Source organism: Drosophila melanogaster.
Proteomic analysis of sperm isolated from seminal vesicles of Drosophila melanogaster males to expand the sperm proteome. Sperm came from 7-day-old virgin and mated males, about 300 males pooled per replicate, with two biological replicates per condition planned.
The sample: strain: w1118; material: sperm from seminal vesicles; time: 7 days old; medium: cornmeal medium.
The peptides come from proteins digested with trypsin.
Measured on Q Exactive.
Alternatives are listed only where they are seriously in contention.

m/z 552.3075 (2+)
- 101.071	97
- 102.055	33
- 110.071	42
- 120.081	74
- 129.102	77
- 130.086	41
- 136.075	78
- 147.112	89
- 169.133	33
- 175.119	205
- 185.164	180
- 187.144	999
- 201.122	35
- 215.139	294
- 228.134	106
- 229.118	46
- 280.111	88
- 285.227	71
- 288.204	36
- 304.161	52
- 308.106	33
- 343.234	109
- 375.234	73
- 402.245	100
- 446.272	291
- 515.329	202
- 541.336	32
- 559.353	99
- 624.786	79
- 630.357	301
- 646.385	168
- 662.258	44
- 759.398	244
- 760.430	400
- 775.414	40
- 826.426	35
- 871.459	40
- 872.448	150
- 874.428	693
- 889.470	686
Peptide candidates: {"TLENSIASIR": "99%"}
Modifications: none; Calculated monoisotopic mass: 1102.5982 Da; Share of listed intensity explained: 55%; Bonds covered: 8 of 9; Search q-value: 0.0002; Stretches of unproven order: T1-L2
Assignments: immonium E (102.06); y(1) (175.12); a(2) (187.14); int SI (201.12); b(2) (215.14); y(2) (288.20); y(3) (375.23); y(4) (446.27); y(5)-H2O (541.34); y(5) (559.35); y(6) (646.39); y(7) (760.43); y(8)-H2O (871.46); y(8)-NH3 (872.45); y(8) (889.47)
Apparently also in the isolation window: GGLDEDINIR, charge 2, m/z 551.28; its peaks: b(3) (228.13); y(3) (402.25); y(4) (515.33); y(5) (630.36); y(6) (759.40); y(7) (874.43)